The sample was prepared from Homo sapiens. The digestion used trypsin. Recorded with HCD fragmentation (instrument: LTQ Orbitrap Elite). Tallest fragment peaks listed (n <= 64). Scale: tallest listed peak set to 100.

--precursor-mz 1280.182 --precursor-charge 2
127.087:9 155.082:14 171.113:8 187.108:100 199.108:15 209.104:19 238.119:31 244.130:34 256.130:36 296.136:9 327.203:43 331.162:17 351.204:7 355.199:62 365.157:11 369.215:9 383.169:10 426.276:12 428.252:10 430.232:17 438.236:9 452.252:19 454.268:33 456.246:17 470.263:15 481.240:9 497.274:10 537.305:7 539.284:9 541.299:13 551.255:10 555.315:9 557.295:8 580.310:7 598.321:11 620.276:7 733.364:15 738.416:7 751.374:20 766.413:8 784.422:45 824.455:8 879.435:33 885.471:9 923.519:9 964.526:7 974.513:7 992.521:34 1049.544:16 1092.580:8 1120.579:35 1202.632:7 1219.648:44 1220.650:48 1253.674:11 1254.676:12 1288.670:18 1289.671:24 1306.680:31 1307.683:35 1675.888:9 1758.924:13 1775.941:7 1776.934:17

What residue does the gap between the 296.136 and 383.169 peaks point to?
Peak-to-peak difference 87.033; matches serine (S), residue mass 87.032.

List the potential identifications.
AHSSPASLQLGAVSPGTLTPTGVVSGPA
Probability: 0.99

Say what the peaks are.
127.087 PG-CO internal, 155.082 PG internal, 171.113 LG internal, 187.108 y_2, 199.108 TP internal, 209.104 b_2, 238.119 SPA-H2O internal, 244.130 y_3, 256.130 SPA internal, 296.136 b_3, 331.162 y_4, 355.199 AVSP internal, 365.157 b_4-H2O, 369.215 PASL internal, 383.169 b_4, 430.232 y_5, 454.268 PTGVV internal, 470.263 PGTLT internal, 497.274 PASLQ internal, 541.299 PTGVVS internal, 551.255 b_6, 620.276 b_7-H2O, 733.364 b_8-H2O, 751.374 b_8, 766.413 y_9-H2O, 784.422 y_9, 879.435 b_9, 885.471 y_10, 964.526 a_10, 974.513 b_10-H2O, 992.521 b_10, 1049.544 b_11, 1092.580 a_12, 1120.579 b_12, 1219.648 b_13, 1220.650 b_13 M+1, 1253.674 y_14, 1254.676 y_14 M+1, 1288.670 b_14-H2O, 1289.671 b_14-H2O M+1, 1306.680 b_14, 1307.683 b_14 M+1, 1775.941 b_19

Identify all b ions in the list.
b2, b3, b4, b6, b8, b9, b10, b11, b12, b13, b14 and b19.

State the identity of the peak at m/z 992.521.
At m/z 992.521 the ion is b_10, which denotes the first 10 residues (AHSSPASLQL), charge 1+.

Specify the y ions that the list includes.
y2, y3, y4, y5, y9, y10 and y14.